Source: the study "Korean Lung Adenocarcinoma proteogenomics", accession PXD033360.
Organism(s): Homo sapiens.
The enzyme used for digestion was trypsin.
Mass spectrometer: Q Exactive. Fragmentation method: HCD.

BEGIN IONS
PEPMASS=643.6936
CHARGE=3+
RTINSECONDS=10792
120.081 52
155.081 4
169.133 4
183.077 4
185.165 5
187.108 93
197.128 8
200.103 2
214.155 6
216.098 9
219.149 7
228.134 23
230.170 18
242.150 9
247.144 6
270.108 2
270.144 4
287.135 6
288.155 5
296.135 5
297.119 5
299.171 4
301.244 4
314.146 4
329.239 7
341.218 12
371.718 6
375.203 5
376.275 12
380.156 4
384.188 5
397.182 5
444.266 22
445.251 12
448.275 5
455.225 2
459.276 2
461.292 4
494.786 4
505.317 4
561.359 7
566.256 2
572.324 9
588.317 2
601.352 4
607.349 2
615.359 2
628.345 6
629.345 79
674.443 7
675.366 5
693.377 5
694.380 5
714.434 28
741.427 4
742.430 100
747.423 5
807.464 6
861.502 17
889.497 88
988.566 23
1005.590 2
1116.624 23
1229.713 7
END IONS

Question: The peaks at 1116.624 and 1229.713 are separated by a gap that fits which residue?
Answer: Between the peaks lies a gap of 113.089, matching leucine or isoleucine (L/I), for which the residue mass is 113.084.

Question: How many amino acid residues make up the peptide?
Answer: The peptide has 16 residues.

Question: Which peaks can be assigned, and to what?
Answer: 742.430 b5; 187.108 y2; 889.497 b6; 629.345 b4; 120.081 immonium F; 714.434 a5; 988.566 b7; 1116.624 b8; 228.134 internal VQ; 444.266 b2; 230.170 intact tag; 861.502 a6; 341.218 internal VQL; 216.098 internal NT; 572.324 b3; 242.150 internal QL; 329.239 b1; 219.149 internal FV-CO; 1229.713 b9; 287.135 internal ANT; 247.144 internal FV; 214.155 internal QL-CO; 384.188 y4-H2O; 288.155 y3; 375.203 internal FVQ; 299.171 internal QGL; 301.244 a1; 314.146 internal QAN; 270.144 y3-H2O; 601.352 a4; 455.225 y5-H2O; 200.103 internal QA

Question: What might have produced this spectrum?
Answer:
- (tmt)-VDQGLFVQLVQANTPA [high]

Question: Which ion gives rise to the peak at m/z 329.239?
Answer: m/z 329.239 is due to b1, that is, the first residue (V), charge 1+.